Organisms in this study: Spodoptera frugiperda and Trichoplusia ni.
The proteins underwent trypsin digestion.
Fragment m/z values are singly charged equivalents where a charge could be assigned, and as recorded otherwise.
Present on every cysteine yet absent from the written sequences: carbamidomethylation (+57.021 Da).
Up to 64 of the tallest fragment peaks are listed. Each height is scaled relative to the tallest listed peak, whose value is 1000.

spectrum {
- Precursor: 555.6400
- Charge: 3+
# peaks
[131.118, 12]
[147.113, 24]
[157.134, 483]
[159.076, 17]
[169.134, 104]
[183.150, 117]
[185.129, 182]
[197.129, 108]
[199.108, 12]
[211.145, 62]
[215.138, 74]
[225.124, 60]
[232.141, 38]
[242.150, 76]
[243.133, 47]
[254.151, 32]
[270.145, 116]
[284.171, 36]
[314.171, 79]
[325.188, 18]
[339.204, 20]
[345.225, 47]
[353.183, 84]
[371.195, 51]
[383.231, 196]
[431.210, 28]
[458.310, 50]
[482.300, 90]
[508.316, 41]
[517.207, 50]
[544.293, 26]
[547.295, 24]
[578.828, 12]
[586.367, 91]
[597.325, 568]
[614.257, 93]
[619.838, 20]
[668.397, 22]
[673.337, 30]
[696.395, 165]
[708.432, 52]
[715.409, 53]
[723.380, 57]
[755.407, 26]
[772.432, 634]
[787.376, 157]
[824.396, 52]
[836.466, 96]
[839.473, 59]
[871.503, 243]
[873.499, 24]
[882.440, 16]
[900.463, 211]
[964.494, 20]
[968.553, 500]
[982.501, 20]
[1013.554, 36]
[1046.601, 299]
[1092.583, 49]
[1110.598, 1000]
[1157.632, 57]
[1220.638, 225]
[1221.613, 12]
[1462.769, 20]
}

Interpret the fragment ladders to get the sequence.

The precursor has m/z 555.6400 and charge 3+, which gives a neutral mass of 1663.898 Da.

y series (read from the C-terminus; start 19.018, water plus a proton):
y1 147.113: +128.095 = K
y2 284.171: +137.058 = H
y3 431.210: +147.039 = M(+15.99)
y4 544.293: +113.083 = L/I
y5 673.337: +129.044 = E
y6 787.376: +114.039 = N
y7 900.463: +113.087 = L/I
y8 1013.554: +113.091 = L/I
y9 1110.598: +97.044 = P
Final y -> MH+: 554.31 = a gap, not read here

Beginning at a proton (1.007), read the b ions from the N-terminus:
b2 185.129: +184.122 = a gap that fits A + L/I (order open)
b3 314.171: +129.042 = E

Between the cleavages of b 314.171 and y 1110.598, by the precursor mass: 241.14 = a gap that fits L/I + Q (order open)

Partial sequence: [gap 184.122]E[gap 241.14]PLLNELM(+15.99)HK. Read L as L or I.

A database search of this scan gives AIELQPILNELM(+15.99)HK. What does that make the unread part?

Gap 184.122 -> AI (184.121)
Gap 241.14 -> LQ (241.143)
Total: 1663.897 Da calculated, 1663.898 Da from the precursor.

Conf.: secure, 99%
Peaks accounted for:
  147.11 y1
  157.13 a2
  185.13 b2
  284.17 y2
  314.17 b3
  339.20 internal LQP
  353.18 internal ELQ-H2O
  371.20 internal ELQ
  431.21 y3
  544.29 y4
  547.30 y9-NH3²⁺
  619.84 y10²⁺
  673.34 y5
  723.38 y6-CH4SO
  787.38 y6
  836.47 y7-CH4SO
  882.44 y7-H2O
  900.46 y7
  1013.55 y8
  1046.60 y9-CH4SO
  1092.58 y9-H2O
  1110.60 y9
  1220.64 y10-H2O
  1462.77 y12-H2O